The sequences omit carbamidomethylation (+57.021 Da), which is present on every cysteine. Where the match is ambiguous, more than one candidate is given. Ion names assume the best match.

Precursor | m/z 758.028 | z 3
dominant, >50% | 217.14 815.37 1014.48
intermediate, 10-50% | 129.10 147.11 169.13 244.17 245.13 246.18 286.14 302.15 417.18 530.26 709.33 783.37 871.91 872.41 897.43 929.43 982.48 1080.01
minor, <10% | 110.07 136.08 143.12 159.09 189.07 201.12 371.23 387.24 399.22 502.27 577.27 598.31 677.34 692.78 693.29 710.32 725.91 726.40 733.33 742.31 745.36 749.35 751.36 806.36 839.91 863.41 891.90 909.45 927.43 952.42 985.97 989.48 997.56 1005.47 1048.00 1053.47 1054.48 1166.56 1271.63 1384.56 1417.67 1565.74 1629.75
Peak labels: 147.11 y1 +K | 246.18 y2 +V | 815.37 y7 | 952.42 y8 +H | 1053.47 y9 +T | 1166.56 y10 +L | 1417.67 y13 +GGH | 709.33 y13^2 | 1629.75 y15 +PD | 871.91 y16^2 +L | 929.43 y17^2 +D | 985.97 y18^2 +L | 1014.48 y19^2 +G | 1080.01 y20^2 +M | 245.13 b2 +IM | 302.15 b3 +G | 530.26 b5 +LD | 129.10 y1-H2O | 751.36 y7-CH4SO | 989.48 y9-CH4SO | 1565.74 y15-CH4SO | 806.36 y15-H2O^2 | 839.91 y16-CH4SO^2 | 897.43 y17-CH4SO^2 | 982.48 y19-CH4SO^2 | 1005.47 y19-H2O^2 | 1048.00 y20-CH4SO^2 | 1054.48 b20-H2O^2 | 217.14 a2 | 502.27 a5 | 189.07 internal MG | 286.14 internal GLD | 399.22 internal GLDL | 417.18 internal MGLD | 577.27 internal PDGGHL | 110.07 H immonium | 136.08 Y immonium | 872.41 y16^2 isotope
What it could be:
  IMGLDLPDGGHLTHGYM(ox)SDVK [99%]
PTMs: oxidation on M17; Molecular formula: C98H154N26O32S2; Monoisotopic mass: 2271.0664 Da; Intensity explained: 76%; Bonds covered: 13 of 20; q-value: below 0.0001; Precursor neutral mass: 2271.062 Da

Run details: Sample source (organism): Scophthalmus maximus. Enzyme used for proteolysis: trypsin. MS/MS on Q Exactive HF, fragmentation by HCD.